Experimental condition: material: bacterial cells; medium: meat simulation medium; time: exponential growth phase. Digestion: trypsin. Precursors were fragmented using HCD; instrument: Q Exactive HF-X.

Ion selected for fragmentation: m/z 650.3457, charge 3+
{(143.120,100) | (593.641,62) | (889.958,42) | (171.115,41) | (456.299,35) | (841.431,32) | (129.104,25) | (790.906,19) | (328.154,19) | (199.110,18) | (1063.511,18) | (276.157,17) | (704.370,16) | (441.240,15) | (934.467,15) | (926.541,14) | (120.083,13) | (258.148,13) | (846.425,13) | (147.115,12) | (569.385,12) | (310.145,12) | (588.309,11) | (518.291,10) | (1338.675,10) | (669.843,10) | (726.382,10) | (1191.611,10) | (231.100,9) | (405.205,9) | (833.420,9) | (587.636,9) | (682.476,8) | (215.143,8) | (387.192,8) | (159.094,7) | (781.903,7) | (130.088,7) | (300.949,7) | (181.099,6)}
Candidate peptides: {"GLPTEIFKETEWLEEK": 0.99}
Elemental formula: C90H137N19O29
Precursor mass error: +16.6 ppm
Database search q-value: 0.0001
Protein match: Energy-coupling factor transporter ATP-binding protein EcfA2 (RAK27_12345, A0AAW9JVX3)
Residues: 228-243
What each peak is:
120.08,imm. F
129.10,y(1)-H2O
130.09,y(1)-NH3
143.12,a(2)
147.12,y(1)
159.09,imm. W
171.12,b(2)
181.10,internal PT-H2O
199.11,internal PT
231.10,internal TE
258.15,y(2)-H2O
276.16,y(2)
310.15,internal PTE-H2O
328.15,internal PTE
387.19,y(3)-H2O
405.21,y(3)
441.24,internal LPTE
518.29,y(4)
588.31,internal PTEIF
593.64,y(14)³⁺
669.84,y(10)²⁺
704.37,y(5)
726.38,y(11)²⁺
781.90,y(12)-H2O²⁺
790.91,y(12)²⁺
833.42,y(6)
841.43,y(13)²⁺
889.96,y(14)²⁺
934.47,y(7)
1063.51,y(8)
1191.61,y(9)
1338.68,y(10)